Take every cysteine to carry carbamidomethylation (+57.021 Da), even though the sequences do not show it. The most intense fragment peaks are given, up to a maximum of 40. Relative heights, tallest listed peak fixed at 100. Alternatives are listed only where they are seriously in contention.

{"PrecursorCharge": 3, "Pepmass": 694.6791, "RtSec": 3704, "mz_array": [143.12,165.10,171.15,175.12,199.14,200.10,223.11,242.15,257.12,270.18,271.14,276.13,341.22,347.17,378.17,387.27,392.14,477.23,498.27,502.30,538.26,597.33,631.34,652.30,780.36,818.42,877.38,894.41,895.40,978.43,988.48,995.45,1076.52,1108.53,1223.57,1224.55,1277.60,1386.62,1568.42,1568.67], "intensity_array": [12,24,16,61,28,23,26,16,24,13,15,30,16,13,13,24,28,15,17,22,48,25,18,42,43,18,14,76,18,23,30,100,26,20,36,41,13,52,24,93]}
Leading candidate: GAQAAVVVYDITNQNSFER [99%]
Theoretical neutral mass: 2081.0178 Da | Precursor mass error: -1.1 ppm | Share of listed intensity explained: 61% | Backbone bonds with an ion: 12 of 18 | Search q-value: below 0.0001 | Order not shown by the fragments: G1-Q3, A4-V6, S16-E18
Annotated peaks: 171.15 (internal VV-28) | 175.12 (y1) | 199.14 (internal VV) | 200.10 (internal AQ) | 242.15 (internal AAV) | 257.12 (b3) | 270.18 (internal AVV) | 271.14 (internal AQA) | 341.22 (internal AAVV) | 378.17 (internal VYD) | 477.23 (internal VVYD) | 498.27 (b6) | 538.26 (y4) | 597.33 (b7) | 652.30 (y5) | 780.36 (y6) | 877.38 (y7-17) | 894.41 (y7) | 978.43 (y8-17) | 995.45 (y8) | 1108.53 (y9) | 1223.57 (y10) | 1386.62 (y11)
Further peaks fit a co-eluting peptide: FQAVSEAASNSGNWEDLVR (3+, m/z 693.99): 276.13 (b2) | 347.17 (b3) | 387.27 (y3) | 502.30 (y4) | 631.34 (y5) | 988.48 (y8)

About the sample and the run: This sample is of Schistosoma mansoni origin. Experimental condition: material: esophageal fragment of adult worm; time: adult, 45 days after mouse infection. The peptides result from digestion with trypsin. Instrument: Q Exactive HF.